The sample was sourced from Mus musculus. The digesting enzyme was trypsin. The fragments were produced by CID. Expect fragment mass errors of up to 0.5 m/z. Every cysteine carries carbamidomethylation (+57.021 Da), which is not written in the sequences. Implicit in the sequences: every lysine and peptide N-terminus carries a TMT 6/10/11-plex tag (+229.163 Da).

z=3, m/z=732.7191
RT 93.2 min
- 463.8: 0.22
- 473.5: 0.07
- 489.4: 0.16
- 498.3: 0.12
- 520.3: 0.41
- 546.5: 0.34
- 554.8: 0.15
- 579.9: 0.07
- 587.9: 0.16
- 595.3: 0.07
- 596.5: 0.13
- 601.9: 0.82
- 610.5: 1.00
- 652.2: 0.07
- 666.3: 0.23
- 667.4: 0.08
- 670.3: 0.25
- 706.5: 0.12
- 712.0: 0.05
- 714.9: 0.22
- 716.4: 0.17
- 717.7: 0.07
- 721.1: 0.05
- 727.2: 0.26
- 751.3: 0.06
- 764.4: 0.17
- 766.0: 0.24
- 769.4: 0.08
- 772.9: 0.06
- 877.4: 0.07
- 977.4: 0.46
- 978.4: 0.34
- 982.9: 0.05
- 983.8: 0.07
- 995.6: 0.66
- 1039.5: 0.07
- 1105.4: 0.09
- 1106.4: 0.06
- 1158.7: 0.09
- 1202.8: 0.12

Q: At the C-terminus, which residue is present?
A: That is arginine (R).

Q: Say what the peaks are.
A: 610.5: b9++, 977.4: y8, 978.4: y8 isotope, 546.5: b8++, 766.0: y13++, 666.3: b4, 764.4: b12-NH3++ or b12-H2O++, 489.4: y8++, 1105.4: y9, 667.4: b4 isotope, 717.7: y12++, 595.3: b3, 652.2: y5, 772.9: b12++, 1106.4: y9 isotope, 751.3: y6, 982.9: b15++

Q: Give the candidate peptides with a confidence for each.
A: LDHAPSLQQPEVCFIGR, probability 0.99

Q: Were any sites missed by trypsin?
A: None.

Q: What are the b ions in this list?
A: b3, b4, b8, b9, b12 and b15.